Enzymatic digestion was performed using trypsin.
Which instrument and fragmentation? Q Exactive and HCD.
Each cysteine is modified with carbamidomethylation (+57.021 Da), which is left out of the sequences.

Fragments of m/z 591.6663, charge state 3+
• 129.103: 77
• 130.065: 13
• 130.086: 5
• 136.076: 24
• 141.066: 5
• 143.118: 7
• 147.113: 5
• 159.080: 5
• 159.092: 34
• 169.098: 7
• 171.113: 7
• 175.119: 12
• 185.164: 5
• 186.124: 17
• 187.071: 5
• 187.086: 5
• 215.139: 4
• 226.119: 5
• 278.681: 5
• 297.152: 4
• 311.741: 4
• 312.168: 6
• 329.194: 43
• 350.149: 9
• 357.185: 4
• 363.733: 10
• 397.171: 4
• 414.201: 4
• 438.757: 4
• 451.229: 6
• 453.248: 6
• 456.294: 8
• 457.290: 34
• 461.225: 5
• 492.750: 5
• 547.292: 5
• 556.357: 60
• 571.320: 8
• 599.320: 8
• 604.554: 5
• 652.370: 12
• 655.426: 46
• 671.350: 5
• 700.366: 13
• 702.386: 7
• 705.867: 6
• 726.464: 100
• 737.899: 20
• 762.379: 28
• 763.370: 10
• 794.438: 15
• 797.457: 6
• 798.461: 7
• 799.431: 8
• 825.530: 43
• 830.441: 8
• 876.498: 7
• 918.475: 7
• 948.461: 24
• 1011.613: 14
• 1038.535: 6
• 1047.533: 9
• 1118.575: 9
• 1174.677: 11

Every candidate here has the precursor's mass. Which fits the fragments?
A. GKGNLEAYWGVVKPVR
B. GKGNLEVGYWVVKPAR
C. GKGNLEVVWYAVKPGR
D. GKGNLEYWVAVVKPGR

Selected: D, GKGNLEYWVAVVKPGR. b and y ions with a match: 7 for A, 8 for B, 12 for C and 20 for D.

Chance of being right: 99%
Peak assignments:
726.464,y_7
556.357,y_5
655.426,y_6
329.194,y_3
825.530,y_8
457.290,y_4
159.092,immonium W
762.379,b_7
136.076,immonium Y
948.461,b_8
186.124,b_2
794.438,y_14^2
1011.613,y_9
652.370,y_11^2
175.119,y_1
1174.677,y_10
363.733,y_7^2
350.149,YW internal
1118.575,b_10
1047.533,b_9
599.320,b_6
571.320,a_6
169.098,b_2-NH3
143.118,VA-CO internal
171.113,VA internal
312.168,y_3-NH3
453.248,b_5-NH3
226.119,b_3-NH3
278.681,y_5^2
414.201,GNLE internal
357.185,b_4